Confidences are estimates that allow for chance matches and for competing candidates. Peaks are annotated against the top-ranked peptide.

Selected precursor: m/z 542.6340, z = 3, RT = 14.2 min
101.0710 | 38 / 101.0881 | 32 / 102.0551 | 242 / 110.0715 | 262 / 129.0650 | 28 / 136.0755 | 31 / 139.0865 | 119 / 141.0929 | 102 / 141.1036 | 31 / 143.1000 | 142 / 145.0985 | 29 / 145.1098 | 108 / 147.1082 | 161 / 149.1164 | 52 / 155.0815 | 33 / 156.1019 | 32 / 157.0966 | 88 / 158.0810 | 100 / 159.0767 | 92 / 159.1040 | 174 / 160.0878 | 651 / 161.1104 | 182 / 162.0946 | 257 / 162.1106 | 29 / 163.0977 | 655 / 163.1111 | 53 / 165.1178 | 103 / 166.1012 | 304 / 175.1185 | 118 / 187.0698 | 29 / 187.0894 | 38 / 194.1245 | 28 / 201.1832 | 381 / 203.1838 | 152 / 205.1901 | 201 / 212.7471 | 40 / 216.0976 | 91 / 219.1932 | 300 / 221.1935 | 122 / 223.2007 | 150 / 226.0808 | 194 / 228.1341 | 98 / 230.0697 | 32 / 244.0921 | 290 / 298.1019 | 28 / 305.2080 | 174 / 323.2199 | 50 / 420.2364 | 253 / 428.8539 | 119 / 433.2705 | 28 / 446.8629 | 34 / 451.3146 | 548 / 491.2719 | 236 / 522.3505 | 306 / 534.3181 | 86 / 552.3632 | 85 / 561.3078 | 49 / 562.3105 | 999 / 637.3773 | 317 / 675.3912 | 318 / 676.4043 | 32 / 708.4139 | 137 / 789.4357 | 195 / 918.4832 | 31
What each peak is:
y1: 451.3146
y2: 522.3505
y3: 637.3773
y4: 708.4139
b1: 420.2364
b2: 491.2719
b3: 562.3105
b4: 675.3912
b5: 789.4357
b6: 918.4832
a3: 534.3181
Imm-E: 102.0551
intact tag: 305.2080
Plausible peptides:
1) [+304.2054]-DAAINEADAK[+304.2054] - almost certain
Monoisotopic mass: 1624.8882 Da
Mass error: -4.9 ppm
Bonds covered: 9 of 9
Order taken from the database: none

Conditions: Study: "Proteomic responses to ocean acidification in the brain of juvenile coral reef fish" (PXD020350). Species sampled: Acanthochromis polyacanthus. Sample conditions: material: whole brain; time: juvenile, 5 weeks old; extract: protein, tryptic peptides, SCX fractionated; mixed channels: control and elevated CO2 (short-term, long-term, inter-generational) for sensitive and tolerant parental phenotypes. Cleavage enzyme: trypsin. Instrument | Q Exactive HF.